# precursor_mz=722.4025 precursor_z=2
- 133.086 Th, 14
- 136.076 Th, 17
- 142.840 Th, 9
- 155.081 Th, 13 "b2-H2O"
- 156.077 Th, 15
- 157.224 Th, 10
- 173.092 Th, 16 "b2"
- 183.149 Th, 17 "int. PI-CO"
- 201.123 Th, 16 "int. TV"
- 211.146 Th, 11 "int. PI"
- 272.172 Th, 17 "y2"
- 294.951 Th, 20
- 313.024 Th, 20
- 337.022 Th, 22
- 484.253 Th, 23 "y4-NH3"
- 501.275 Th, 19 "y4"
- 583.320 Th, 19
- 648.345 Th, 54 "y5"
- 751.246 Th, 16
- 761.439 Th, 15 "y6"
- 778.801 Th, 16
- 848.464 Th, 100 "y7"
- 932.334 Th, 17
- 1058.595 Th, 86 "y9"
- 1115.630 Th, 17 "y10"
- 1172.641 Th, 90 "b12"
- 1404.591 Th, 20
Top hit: ATVGGPISLFTQPR, probability 99%
Monoisotopic mass: 1442.7882 Da
Error: +1.6 ppm
Bond coverage: 8 of 13
Species: Homo sapiens
Observed mass: 1442.790 Da
Order not fixed by the main ion series: A1-T2, V3-G4, P6-I7, T11-Q12, P13-R14

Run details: In terms of species, the sample is from Homo sapiens. Spectra were acquired by HCD fragmentation.